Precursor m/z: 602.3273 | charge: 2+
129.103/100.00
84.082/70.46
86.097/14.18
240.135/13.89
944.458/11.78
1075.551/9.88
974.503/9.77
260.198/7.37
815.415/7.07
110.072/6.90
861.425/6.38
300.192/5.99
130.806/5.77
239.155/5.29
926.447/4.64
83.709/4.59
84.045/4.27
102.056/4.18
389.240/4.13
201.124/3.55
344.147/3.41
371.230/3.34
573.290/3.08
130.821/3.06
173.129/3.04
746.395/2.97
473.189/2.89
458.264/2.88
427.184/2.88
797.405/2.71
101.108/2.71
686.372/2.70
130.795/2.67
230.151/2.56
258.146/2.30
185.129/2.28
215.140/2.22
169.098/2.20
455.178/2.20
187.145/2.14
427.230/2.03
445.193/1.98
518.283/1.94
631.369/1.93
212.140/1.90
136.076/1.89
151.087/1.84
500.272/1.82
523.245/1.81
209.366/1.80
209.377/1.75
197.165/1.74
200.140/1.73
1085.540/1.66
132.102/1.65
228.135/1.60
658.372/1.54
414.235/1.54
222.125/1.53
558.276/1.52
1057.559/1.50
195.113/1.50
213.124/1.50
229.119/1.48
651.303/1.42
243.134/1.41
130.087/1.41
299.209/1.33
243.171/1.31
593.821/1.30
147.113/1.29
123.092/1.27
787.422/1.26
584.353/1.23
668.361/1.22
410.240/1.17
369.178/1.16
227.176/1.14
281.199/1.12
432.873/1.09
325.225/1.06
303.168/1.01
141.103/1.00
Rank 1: KTIDDLEEKL
Confidence in the match: very strong
PTMs: none
Molecular formula: C52H90N12O20
Intensity explained: 48%
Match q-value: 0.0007
Source protein: Tropomyosin alpha-4 chain (TPM4, P67936)
Observed mass: 1202.640 Da
Assigned peaks: 84.045 = immonium E-H2O, 84.082 = immonium K-NH3, 86.097 = immonium L/I, 101.108 = a(1), 102.056 = immonium E, 132.102 = y(1), 212.140 = b(2)-H2O, 213.124 = b(2)-NH3, 230.151 = b(2), 243.171 = y(2)-NH3, 260.198 = y(2), 325.225 = b(3)-H2O, 344.147 = int(IDD), 371.230 = y(3)-H2O, 389.240 = y(3), 445.193 = int(TIDD), 458.264 = b(4), 473.189 = int(DDLE), 500.272 = y(4)-H2O, 518.283 = y(4), 573.290 = b(5), 593.821 = precursor-NH3^2, 631.369 = y(5), 668.361 = b(6)-H2O, 686.372 = b(6), 746.395 = y(6), 787.422 = a(7), 797.405 = b(7)-H2O, 815.415 = b(7), 861.425 = y(7), 926.447 = b(8)-H2O, 944.458 = b(8), 974.503 = y(8), 1075.551 = y(9)

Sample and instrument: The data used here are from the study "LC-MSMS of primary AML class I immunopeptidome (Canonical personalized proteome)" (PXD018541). Source organism: Homo sapiens. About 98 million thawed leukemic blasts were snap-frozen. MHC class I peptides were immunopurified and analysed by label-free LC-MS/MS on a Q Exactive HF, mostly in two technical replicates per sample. The sample: material: leukemic blasts; clinical group: acute myeloid leukemia; extract: MHC class I peptides. The workflow contained no protease digestion step. Data acquired on Q Exactive HF.